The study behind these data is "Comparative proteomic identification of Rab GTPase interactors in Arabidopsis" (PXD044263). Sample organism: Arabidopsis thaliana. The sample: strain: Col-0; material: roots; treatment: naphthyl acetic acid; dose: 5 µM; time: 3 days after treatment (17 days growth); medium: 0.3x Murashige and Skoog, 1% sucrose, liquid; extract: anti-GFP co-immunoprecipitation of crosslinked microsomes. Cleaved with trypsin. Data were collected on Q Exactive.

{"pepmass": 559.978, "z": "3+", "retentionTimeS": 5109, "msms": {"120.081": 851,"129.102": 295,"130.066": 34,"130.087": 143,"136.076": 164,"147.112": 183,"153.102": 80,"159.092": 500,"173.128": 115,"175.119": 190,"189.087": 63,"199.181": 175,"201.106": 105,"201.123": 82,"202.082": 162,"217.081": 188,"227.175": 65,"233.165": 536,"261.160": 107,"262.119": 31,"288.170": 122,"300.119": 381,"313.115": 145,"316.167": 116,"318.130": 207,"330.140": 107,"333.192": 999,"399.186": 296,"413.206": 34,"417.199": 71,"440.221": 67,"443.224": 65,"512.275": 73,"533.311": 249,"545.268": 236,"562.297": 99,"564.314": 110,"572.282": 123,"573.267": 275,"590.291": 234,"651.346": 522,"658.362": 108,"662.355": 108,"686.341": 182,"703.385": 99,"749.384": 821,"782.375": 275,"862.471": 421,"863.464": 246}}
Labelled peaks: y1+ (147.112) | y2+ (333.192) | y4+ (533.311) | y5+ (662.355) | y6+ (749.384) | y7+ (862.471) | b2+ (261.160) | b6+ (590.291) | b7+ (703.385) | y1-H2O+ (129.102) | y1-NH3+ (130.087) | y2-NH3+ (316.167) | b6-H2O+ (572.282) | b6-NH3+ (573.267) | b7-NH3+ (686.341) | a2+ (233.165) | a6+ (562.297) | LS-CO internal (173.128) | SE-CO internal (189.087) | IL-CO internal (199.181) | LS internal (201.123) | NS internal (202.082) | SE internal (217.081) | IL internal (227.175) | FN internal (262.119) | SET-H2O internal (300.119) | SET internal (318.130) | NSAG internal (330.140) | SETV internal (417.199) | Imm-F (120.081) | Imm-W (159.092)
Best match: IFNSAGILLSETVWK
Probability correct: 99%
Chemical formula: C79H124N18O22; Explained intensity: 74%; Cleavages seen: 9 of 14; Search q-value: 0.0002; Residues the ladder does not order: I1-F2, N3-G6, T12-V13